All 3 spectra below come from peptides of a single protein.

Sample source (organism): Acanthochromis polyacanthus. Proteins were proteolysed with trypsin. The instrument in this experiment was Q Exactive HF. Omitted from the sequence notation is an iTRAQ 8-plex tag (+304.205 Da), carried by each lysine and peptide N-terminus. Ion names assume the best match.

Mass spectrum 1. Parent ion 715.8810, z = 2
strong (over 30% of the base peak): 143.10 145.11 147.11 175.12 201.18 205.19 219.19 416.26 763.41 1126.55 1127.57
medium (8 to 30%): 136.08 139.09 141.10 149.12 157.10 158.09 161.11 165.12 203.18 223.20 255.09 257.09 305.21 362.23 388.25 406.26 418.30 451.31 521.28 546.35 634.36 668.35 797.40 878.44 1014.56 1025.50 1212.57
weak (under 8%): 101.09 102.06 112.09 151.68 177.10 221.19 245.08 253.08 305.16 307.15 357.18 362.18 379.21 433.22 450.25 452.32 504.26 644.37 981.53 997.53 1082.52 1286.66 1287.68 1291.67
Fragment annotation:
ion	m/z
y1	175.12
y7	763.41
y6	634.36
y8	878.44
y9	1025.50
y1-NH3	158.09
b1	406.26
b3	668.35
b4	797.40
y5	521.28
y3-NH3	362.18
y4	450.25
immonium R-NH3	112.09
immonium E	102.06
y3	379.21
y4-NH3	433.22
b6	981.53
y2-NH3	305.16
y5-NH3	504.26
Candidates:
1. TFDEIAAGFR, secure, 99%

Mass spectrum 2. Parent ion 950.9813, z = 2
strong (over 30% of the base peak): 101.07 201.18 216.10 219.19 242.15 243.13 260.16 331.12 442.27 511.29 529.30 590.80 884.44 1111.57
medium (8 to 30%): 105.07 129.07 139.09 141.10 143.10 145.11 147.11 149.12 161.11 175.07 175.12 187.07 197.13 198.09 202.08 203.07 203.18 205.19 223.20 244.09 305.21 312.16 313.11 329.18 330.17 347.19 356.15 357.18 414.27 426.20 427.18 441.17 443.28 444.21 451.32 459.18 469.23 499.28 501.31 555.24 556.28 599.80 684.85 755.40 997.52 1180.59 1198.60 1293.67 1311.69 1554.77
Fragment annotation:
ion	m/z
b1	442.27
b2	529.30
y2-H2O	242.15
int SQ	216.10
y2-NH3	243.13
int DSQ	331.12
b5	884.44
b7	1111.57
immonium Q	101.07
b2-H2O	511.29
y2	260.16
b8-H2O^2	590.80
a1	414.27
b6	997.52
int DSQ-H2O	313.11
b8-H2O	1180.59
int GAD	244.09
int DS	203.07
b8^2	599.80
b4	755.40
cleaved tag	305.21
y3-NH3	330.17
b7^2	556.28
int ELN	357.18
y4-H2O	444.21
int GA	129.07
b8	1198.60
a2	501.31
int NS	202.08
b9-H2O	1293.67
b9	1311.69
int DS-CO	175.07
y3	347.19
int PEE	356.15
int AD	187.07
b12	1554.77
b10^2	684.85
y3-H2O	329.18
int PEEL	469.23
int SQ-H2O	198.09
Candidates:
1. HSPEELNSLGADSQL, secure, 99%

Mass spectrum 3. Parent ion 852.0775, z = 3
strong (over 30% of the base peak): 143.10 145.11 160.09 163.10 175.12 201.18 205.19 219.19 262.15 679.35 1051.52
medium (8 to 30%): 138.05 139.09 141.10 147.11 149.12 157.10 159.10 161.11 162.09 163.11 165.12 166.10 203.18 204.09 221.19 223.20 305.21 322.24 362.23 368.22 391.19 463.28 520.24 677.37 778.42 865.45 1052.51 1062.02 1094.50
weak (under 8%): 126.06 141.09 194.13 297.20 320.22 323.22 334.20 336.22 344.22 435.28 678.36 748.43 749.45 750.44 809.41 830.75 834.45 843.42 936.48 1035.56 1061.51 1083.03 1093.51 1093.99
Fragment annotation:
ion	m/z
y2	262.15
b4	679.35
b8	1051.52
y1	175.12
b1	362.23
b5	778.42
y3	391.19
b6	865.45
y4	520.24
b2	463.28
y6-CH4SO	1035.56
b7	936.48
a2	435.28
Candidates:
1. GTTDVSADM(ox)QEM(ox)KEESR, secure, 99%

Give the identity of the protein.
Solute carrier family 2 member 1 (SLC2A1, A0A3Q1GBV4).

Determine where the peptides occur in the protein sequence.
GTTDVSADMQEMKEESR (232-248), TFDEIAAGFR (458-467), HSPEELNSLGADSQL (477-491).

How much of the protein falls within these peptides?
They account for 42 of the protein's 491 residues (9%).